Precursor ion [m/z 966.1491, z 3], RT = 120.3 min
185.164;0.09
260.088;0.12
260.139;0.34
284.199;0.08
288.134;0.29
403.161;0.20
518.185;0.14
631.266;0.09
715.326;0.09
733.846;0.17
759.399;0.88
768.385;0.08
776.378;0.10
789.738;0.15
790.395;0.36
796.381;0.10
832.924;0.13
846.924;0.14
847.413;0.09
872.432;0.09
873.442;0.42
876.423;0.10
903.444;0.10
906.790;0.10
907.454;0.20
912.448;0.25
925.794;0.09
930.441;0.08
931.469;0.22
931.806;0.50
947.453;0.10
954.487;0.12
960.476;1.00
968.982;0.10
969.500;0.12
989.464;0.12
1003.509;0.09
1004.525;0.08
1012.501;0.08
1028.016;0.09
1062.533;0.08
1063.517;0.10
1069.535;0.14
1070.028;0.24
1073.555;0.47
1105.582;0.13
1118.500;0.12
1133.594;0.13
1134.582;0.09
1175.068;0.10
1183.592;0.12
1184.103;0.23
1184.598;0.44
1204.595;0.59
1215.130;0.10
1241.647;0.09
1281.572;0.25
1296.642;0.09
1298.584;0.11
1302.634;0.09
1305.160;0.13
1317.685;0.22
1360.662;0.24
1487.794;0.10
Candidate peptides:
- TWDDLTKEEYKGLIMLSNPNTAGTAK 0.99
Molecular formula: C127H202N32O43S
Calculated mass: 2895.4324 Da
Share of listed intensity explained: 63%
Bond coverage: 16 of 25
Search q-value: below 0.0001
Measured neutral mass: 2895.425 Da
Assigned peaks: 260.139 (a2); 284.199 (internal GLI); 288.134 (b2); 403.161 (b3); 518.185 (b4); 631.266 (b5); 733.846 (b12^2); 759.399 (y8); 790.395 (b13^2); 846.924 (b14^2); 873.442 (y9); 903.444 (b15-H2O^2); 912.448 (b15^2); 954.487 (y18^2); 960.476 (y10); 968.982 (b16^2); 989.464 (b8); 1003.509 (b17-H2O^2); 1012.501 (b17^2); 1069.535 (b18^2); 1070.028 (b18^2 13C); 1073.555 (y11); 1118.500 (b9); 1133.594 (y21^2); 1175.068 (b20^2); 1204.595 (y12); 1281.572 (b10); 1296.642 (y24-NH3^2); 1305.160 (y24^2); 1317.685 (y13); 1487.794 (y15)

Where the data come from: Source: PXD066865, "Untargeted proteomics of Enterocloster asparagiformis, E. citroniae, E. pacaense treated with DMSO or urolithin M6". Sample conditions: material: cell lysate; treatment: vehicle (DMSO); time: 4 h. Digested with trypsin. Instrument | Orbitrap Fusion.